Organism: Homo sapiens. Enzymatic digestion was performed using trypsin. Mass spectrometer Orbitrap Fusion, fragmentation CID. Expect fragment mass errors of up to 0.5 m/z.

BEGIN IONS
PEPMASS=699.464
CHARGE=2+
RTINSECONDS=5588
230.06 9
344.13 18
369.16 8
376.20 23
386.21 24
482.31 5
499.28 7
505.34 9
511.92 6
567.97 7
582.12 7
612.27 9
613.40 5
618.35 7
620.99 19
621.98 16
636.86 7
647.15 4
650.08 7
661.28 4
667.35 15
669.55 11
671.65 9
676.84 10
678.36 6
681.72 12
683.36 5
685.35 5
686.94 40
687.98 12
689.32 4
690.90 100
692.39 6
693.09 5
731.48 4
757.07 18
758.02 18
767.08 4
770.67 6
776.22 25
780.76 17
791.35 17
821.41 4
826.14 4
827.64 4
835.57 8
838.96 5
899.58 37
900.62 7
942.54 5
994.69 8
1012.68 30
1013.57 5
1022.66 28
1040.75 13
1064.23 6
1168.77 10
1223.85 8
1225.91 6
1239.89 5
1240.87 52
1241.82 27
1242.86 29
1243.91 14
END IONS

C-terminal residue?
K = lysine.

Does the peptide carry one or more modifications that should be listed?
Yes. On the peptide: a TMT 6/10/11-plex tag on the N-terminus and a TMT 6/10/11-plex tag on K8.

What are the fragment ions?
p-H2O(2+) at 690.90, y6 at 899.58, y7 at 1012.68, b7 at 1022.66, b1 at 386.21, y1 at 376.20, b5 at 780.76, b4 at 667.35, y2 at 505.34, y7-H2O or a7 at 994.69, y3 at 618.35, b2 at 499.28, y6+i at 900.62, b2-NH3 at 482.31, y7+i at 1013.57, y4 at 731.48

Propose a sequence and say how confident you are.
{"[TMT6plex]-RLPALLEK[TMT6plex]": 0.98}

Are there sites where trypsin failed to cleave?
Missed sites: 1, after R1.